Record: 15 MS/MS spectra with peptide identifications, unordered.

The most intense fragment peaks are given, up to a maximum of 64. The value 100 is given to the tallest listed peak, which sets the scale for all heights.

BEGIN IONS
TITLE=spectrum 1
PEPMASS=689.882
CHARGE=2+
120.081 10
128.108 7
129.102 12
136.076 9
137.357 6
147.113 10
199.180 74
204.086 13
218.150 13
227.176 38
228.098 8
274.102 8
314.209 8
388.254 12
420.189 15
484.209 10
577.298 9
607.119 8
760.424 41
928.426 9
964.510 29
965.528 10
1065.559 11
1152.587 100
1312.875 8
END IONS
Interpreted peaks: y_1 (147.113), y_2 (218.150), y_4 (388.254), y_8 (760.424), y_10 (964.510), y_11 (1065.559), y_12 (1152.587), b_2 (227.176), b_3 (314.209), y_1-H2O (129.102), a_2 (199.180), int. GES (274.102), imm(F) (120.081)
Putative IDs:
1. ILSTGFGESVAVAK: 99%
Elemental formula: C62H103N15O20
Theoretical neutral mass: 1377.7504 Da
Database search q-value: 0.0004
Measured neutral mass: 1377.749 Da

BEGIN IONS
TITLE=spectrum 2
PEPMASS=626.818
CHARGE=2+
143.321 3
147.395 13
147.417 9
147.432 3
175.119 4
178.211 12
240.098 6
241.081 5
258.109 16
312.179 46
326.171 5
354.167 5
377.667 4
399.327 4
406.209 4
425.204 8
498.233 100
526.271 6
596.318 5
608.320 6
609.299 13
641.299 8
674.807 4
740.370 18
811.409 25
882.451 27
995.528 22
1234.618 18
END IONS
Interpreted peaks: y_1 (175.119), y_2 (312.179), y_4 (526.271), y_5 (641.299), y_6 (740.370), y_7 (811.409), y_7(2+) (406.209), y_8 (882.451), y_9 (995.528), b_2 (258.109), b_2-H2O (240.098), b_2-NH3 (241.081), b_3-NH3 (354.167), b_4-NH3 (425.204)
Putative IDs:
1. QEIAAVDVDHR: 99%
Elemental formula: C52H85N17O19
Theoretical neutral mass: 1251.6208 Da
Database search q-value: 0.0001
Measured neutral mass: 1251.621 Da

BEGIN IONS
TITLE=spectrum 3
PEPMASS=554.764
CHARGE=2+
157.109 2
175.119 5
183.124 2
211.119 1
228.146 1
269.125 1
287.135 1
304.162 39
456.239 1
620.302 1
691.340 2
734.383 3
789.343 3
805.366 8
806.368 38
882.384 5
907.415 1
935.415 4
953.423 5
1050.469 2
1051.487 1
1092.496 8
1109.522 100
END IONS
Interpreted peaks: y_1 (175.119), y_2 (304.162), b_2 (228.146), b_4 (456.239), b_7 (805.366), y_1-H2O (157.109), y_2-NH3 (287.135), b_2-NH3 (211.119)
Putative IDs:
1. RAPMYADER: 99%
Elemental formula: C46H73N15O15S
Theoretical neutral mass: 1107.5131 Da
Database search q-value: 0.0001
Measured neutral mass: 1107.513 Da

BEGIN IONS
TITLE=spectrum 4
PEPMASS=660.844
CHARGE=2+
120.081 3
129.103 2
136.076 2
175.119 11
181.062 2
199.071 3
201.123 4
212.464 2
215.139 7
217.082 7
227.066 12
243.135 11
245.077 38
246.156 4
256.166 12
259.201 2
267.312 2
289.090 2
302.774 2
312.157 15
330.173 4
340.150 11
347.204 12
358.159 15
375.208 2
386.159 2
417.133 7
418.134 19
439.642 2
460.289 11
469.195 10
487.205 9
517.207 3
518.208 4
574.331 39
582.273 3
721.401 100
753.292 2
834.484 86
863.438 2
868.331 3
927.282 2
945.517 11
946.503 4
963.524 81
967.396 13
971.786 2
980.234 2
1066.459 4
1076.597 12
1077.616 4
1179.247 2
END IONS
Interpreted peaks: y_1 (175.119), y_2 (246.156), y_3 (347.204), y_4 (460.289), y_5 (574.331), y_6 (721.401), y_7 (834.484), y_8 (963.524), y_9 (1076.597), b_2 (245.077), b_3 (358.159), b_4 (487.205), y_3-NH3 (330.173), y_8-H2O (945.517), y_8-NH3 (946.503), b_2-H2O (227.066), b_3-H2O (340.150), b_4-H2O (469.195), b_5-H2O (582.273), a_2 (217.082), int. LT (215.139), int. IE (243.135), imm(F) (120.081)
Putative IDs:
1. EDIELFNLTAR: 99%
Elemental formula: C58H93N15O20
Theoretical neutral mass: 1319.6721 Da
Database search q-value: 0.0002
Measured neutral mass: 1319.673 Da

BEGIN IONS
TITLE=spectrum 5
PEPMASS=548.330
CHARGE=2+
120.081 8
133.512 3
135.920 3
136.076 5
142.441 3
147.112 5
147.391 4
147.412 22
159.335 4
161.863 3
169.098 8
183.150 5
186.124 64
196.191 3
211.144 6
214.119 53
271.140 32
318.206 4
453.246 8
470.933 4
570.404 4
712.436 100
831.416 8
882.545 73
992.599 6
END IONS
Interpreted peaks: y_1 (147.112), y_6 (712.436), y_8 (882.545), b_2 (214.119), b_3 (271.140), a_2 (186.124), int. LP-CO (183.150), int. LP (211.144), int. PLQN (453.246)
Putative IDs:
1. NVGLPLQNLK: 90%
Elemental formula: C49H86N14O14
Theoretical neutral mass: 1094.6448 Da
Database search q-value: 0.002
Measured neutral mass: 1094.645 Da

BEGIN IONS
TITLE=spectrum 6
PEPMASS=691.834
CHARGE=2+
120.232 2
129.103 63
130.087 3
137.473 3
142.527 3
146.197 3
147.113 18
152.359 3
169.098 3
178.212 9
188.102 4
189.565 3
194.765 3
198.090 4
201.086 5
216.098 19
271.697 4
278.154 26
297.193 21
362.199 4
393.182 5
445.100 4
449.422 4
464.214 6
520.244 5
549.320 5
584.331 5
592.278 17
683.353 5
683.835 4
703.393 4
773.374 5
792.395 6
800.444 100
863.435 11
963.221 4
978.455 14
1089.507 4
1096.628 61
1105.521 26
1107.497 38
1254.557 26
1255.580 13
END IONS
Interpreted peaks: y_1 (147.113), y_2 (278.154), y_3 (393.182), y_4 (464.214), y_5 (592.278), y_7 (792.395), y_8 (863.435), y_9 (978.455), y_10 (1107.497), y_11 (1254.557), b_4 (520.244), b_10 (1105.521), y_1-H2O (129.103), y_1-NH3 (130.087), y_10-H2O (1089.507), b_7-H2O (773.374)
Putative IDs:
1. KFEDATVQADMK: 99%
Elemental formula: C59H95N15O21S
Theoretical neutral mass: 1381.6548 Da
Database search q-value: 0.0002
Measured neutral mass: 1381.653 Da

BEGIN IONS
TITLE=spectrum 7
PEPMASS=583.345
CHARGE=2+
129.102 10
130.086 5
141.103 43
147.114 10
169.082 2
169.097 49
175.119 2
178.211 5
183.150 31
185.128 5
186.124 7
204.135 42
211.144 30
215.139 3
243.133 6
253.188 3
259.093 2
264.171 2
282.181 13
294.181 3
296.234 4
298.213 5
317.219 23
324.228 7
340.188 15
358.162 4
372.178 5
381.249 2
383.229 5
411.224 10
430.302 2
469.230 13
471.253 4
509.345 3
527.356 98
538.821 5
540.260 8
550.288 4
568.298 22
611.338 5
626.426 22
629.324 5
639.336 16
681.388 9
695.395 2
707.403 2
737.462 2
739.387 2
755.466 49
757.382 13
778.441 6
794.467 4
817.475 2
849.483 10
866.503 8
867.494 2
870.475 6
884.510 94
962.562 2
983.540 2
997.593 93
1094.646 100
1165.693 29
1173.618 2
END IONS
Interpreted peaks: y_1 (147.114), y_2 (204.135), y_3 (317.219), y_4 (430.302), y_5 (527.356), y_6 (626.426), y_7 (755.466), y_8 (884.510), y_9 (997.593), y_10 (1094.646), b_2 (169.097), b_3 (282.181), b_4 (411.224), b_6 (639.336), b_9 (962.562), y_1-H2O (129.102), y_1-NH3 (130.086), y_2-H2O (186.124), y_7-H2O (737.462), y_8-H2O (866.503), y_10-H2O(2+) (538.821), b_3-H2O (264.171), a_2 (141.103), a_4 (383.229), a_6 (611.338), int. PL-CO (183.150), int. PL (211.144), int. LE-CO (215.139), int. LE (243.133), int. EE (259.093), int. PLI (324.228), int. PLE (340.188), int. EEV (358.162), int. LEE (372.178), int. PLIG (381.249), int. PLEE (469.230), int. PLEEV (568.298)
Putative IDs:
1. APLEEVPLIGK: 99%
Elemental formula: C54H92N12O16
Theoretical neutral mass: 1164.6754 Da
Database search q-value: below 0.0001
Measured neutral mass: 1164.675 Da

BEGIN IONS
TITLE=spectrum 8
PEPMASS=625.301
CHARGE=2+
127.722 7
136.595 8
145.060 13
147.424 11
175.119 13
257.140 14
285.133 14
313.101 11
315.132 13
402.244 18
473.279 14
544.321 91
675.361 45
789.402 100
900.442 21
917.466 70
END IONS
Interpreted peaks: y_1 (175.119), y_3 (402.244), y_4 (473.279), y_5 (544.321), y_6 (675.361), y_7 (789.402), y_8 (917.466), b_2 (145.060), y_8-NH3 (900.442), b_4-H2O (315.132)
Putative IDs:
1. SGSTQNMAANIR: 99%
Elemental formula: C48H84N18O19S
Theoretical neutral mass: 1248.5881 Da
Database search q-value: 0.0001
Measured neutral mass: 1248.587 Da

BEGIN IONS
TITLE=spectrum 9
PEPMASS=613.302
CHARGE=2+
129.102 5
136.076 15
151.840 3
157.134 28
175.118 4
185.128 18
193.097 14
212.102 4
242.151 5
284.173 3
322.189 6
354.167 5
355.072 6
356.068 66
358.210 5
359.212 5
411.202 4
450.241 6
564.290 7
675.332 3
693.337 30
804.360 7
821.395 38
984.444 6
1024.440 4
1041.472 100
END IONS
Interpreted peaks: y_1 (175.118), y_2 (322.189), y_3 (450.241), y_4 (564.290), y_5 (693.337), y_6 (821.395), y_6(2+) (411.202), y_7 (984.444), y_8 (1041.472), b_2 (185.128), b_3 (242.151), y_5-H2O (675.332), y_6-NH3 (804.360), y_8-NH3 (1024.440), a_2 (157.134), imm(Y) (136.076)
Putative IDs:
1. ALGYQENQFR: 99%
Elemental formula: C54H80N16O17
Theoretical neutral mass: 1224.5887 Da
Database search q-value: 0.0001
Measured neutral mass: 1224.589 Da

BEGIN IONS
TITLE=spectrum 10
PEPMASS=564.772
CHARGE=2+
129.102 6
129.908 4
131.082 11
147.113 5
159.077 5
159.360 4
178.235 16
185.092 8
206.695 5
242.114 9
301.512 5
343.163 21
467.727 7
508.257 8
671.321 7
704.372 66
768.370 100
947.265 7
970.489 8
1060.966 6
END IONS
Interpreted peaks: y_4 (508.257), y_5 (671.321), y_6 (768.370), b_2 (159.077), y_6-CH4SO (704.372), b_3-H2O (242.114), b_4-H2O (343.163), a_2 (131.082)
Putative IDs:
1. SATTPYSVM[+15.9949]R: 90%
Elemental formula: C47H77N13O17S
Theoretical neutral mass: 1127.5281 Da
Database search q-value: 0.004
Measured neutral mass: 1127.529 Da

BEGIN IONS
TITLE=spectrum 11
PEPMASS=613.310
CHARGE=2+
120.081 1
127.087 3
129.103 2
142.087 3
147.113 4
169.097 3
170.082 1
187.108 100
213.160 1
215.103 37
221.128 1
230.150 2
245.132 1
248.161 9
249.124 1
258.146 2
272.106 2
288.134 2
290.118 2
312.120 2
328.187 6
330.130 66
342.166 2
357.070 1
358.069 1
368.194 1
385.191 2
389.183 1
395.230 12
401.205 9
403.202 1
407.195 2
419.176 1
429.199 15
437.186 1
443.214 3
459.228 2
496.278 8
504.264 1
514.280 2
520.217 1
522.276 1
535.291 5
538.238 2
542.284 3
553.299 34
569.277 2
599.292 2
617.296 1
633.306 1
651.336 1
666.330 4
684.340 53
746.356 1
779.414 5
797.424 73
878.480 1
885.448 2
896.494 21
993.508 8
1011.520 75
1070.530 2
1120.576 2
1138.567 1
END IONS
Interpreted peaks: y_1 (147.113), y_2 (248.161), y_3 (395.230), y_4 (496.278), y_5 (553.299), y_6 (684.340), y_7 (797.424), y_8 (896.494), y_9 (1011.520), b_2 (215.103), b_3 (330.130), b_4 (429.199), b_5 (542.284), y_1-H2O (129.103), y_2-H2O (230.150), y_5-H2O (535.291), y_6-H2O (666.330), y_7-H2O (779.414), y_8-H2O (878.480), y_9-H2O (993.508), b_3-H2O (312.120), a_2 (187.108), a_4 (401.205), int. VL (213.160), int. TF-CO (221.128), int. LM (245.132), int. TF (249.124), int. MGT-H2O (272.106), int. MGT (290.118), int. DVL (328.187), int. LMGT (403.202), int. GTFT (407.195), int. MGTF (437.186), int. DVLM (459.228), imm(F) (120.081)
Putative IDs:
1. DVDVLMGTFTK: 99%
Elemental formula: C54H88N12O18S
Theoretical neutral mass: 1224.6060 Da
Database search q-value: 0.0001
Measured neutral mass: 1224.605 Da

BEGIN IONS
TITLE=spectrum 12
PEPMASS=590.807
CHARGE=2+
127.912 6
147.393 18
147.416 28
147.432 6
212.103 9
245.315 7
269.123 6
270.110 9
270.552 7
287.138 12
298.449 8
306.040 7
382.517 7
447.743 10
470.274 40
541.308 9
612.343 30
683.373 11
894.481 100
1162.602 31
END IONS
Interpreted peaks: y_4 (470.274), y_5 (541.308), y_6 (612.343), y_7 (683.373), y_9 (894.481), y_9(2+) (447.743), b_3 (287.138), b_3-H2O (269.123), b_3-NH3 (270.110), int. PN (212.103)
Putative IDs:
1. QGTPNAAAPTPR: 90%
Elemental formula: C49H81N17O17
Theoretical neutral mass: 1179.5996 Da
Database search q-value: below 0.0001
Measured neutral mass: 1179.599 Da

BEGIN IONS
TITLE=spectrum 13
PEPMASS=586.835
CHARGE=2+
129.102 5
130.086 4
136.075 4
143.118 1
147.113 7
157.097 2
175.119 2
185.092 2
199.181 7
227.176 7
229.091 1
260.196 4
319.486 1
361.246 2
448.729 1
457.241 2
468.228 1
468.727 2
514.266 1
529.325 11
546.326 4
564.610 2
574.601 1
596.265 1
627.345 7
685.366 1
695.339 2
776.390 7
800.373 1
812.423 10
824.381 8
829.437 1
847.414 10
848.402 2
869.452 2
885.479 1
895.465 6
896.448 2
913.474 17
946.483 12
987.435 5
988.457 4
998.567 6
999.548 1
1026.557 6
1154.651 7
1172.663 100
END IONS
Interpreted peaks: y_1 (147.113), y_2 (260.196), y_3 (361.246), y_5 (546.326), y_9(2+) (529.325), b_4 (514.266), b_5 (627.345), b_7 (812.423), b_8 (913.474), b_8(2+) (457.241), b_9 (1026.557), y_1-H2O (129.102), y_1-NH3 (130.086), b_8-H2O (895.465), b_8-NH3 (896.448), b_8-NH3(2+) (448.729), a_8 (885.479), a_9 (998.567), prec (1172.663)
Putative IDs:
1. DRELIGQTIK: 99%
Elemental formula: C50H89N15O17
Theoretical neutral mass: 1171.6561 Da
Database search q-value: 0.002
Measured neutral mass: 1171.655 Da

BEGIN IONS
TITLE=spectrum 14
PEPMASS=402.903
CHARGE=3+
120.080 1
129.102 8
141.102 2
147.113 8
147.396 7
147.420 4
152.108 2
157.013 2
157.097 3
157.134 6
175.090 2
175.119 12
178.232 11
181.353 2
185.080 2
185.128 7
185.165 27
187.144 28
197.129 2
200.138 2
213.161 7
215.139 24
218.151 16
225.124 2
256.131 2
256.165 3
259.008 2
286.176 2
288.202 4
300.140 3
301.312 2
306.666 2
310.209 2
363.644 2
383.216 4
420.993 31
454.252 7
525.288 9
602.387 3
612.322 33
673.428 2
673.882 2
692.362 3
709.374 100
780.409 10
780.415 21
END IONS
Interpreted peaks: y_1 (175.119), y_3 (383.216), y_4 (454.252), y_5 (525.288), y_6 (612.322), y_6(2+) (306.666), y_7 (709.374), y_8 (780.409), b_2 (213.161), a_2 (185.165), int. LA-CO (157.134), int. LA (185.128), int. LT-CO (187.144), int. LT-H2O (197.129), int. LT (215.139), int. APS (256.131), int. TLA (286.176)
Putative IDs:
1. VLTLAPSAAHAR: 99%
Elemental formula: C53H91N17O15
Theoretical neutral mass: 1205.6881 Da
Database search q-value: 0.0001
Measured neutral mass: 1205.687 Da

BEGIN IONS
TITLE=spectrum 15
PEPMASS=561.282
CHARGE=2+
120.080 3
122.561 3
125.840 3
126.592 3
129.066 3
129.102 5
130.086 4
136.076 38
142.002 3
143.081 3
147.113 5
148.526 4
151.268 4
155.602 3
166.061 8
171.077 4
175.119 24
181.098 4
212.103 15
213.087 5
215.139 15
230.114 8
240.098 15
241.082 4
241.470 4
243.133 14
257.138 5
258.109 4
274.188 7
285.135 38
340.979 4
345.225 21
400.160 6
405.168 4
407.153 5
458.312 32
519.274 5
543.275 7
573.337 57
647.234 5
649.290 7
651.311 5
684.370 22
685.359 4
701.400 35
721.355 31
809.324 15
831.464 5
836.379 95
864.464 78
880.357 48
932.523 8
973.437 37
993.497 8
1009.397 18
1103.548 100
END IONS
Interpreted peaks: y_1 (175.119), y_2 (274.188), y_3 (345.225), y_4 (458.312), y_5 (573.337), y_6 (701.400), y_7 (864.464), y_8 (993.497), b_2 (258.109), y_6-NH3 (684.370), b_2-H2O (240.098), b_2-NH3 (241.082), b_5-NH3 (647.234), a_2 (230.114), imm(Y) (136.076)
Putative IDs:
1. QEYQDIAVR: 99%
Elemental formula: C48H76N14O17
Theoretical neutral mass: 1120.5513 Da
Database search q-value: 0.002
Measured neutral mass: 1120.549 Da

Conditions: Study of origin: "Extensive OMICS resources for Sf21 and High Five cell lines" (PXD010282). The study's record names Spodoptera frugiperda and Trichoplusia ni. Proteins were digested with trypsin. Processing: isotope clusters collapsed and converted to charge 1; other peaks left as measured.